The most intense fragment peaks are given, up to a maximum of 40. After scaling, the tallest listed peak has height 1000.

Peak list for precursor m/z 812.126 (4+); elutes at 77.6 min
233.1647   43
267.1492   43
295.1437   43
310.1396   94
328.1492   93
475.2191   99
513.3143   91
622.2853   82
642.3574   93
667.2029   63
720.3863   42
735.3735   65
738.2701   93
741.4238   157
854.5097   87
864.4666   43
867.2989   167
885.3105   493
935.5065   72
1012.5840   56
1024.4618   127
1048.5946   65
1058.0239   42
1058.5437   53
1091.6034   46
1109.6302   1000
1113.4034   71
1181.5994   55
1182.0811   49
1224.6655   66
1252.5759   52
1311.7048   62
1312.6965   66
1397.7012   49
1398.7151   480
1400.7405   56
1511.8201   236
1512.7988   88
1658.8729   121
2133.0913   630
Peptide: AFMTDDGM[+15.9949]PMPTEFFLSSDPSAIVEHTKK
P(correct): 80%
Other candidates: AFM[+15.9949]TDDGMPMPTEFFLSSDPSAIVEHTKK [15%]
The peaks do not settle the modification site.
From protein: glutamine--fructose-6-phosphate transaminase (isomerizing) (SMACR_00314, A0A8S9A5X9)
Organism: Sordaria macrospora
Annotation for the leading candidate:
267.15: int. FF-CO
295.14: int. FF
310.14: int. PTE-H2O
328.15: int. PTE
475.22: int. PTEF
513.31: y4
622.29: int. PTEFF
642.36: y5
735.37: int. PTEFFL
738.27: b7
741.42: y6
854.51: y7
867.30: b8-H2O
885.31: b8
1012.58: y9
1058.54: y19-NH3^2
1109.63: y10
1113.40: b10
1224.67: y11
1311.70: y12
1398.72: y13
1511.82: y14
1658.87: y15
2133.09: y19

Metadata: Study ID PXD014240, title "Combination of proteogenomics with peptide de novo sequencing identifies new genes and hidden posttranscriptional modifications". Sample: Sordaria macrospora. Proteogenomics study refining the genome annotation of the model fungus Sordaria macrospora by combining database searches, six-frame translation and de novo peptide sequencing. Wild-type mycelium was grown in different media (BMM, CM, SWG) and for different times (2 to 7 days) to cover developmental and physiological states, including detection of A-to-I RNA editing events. Conditions of this sample: strain: R19027 (wild type); genotype: wild type; genome: PRJNA391581; material: mycelium; time: 7 days; medium: BMM liquid medium; method: trypsin digestion, pH 8. Protease: trypsin.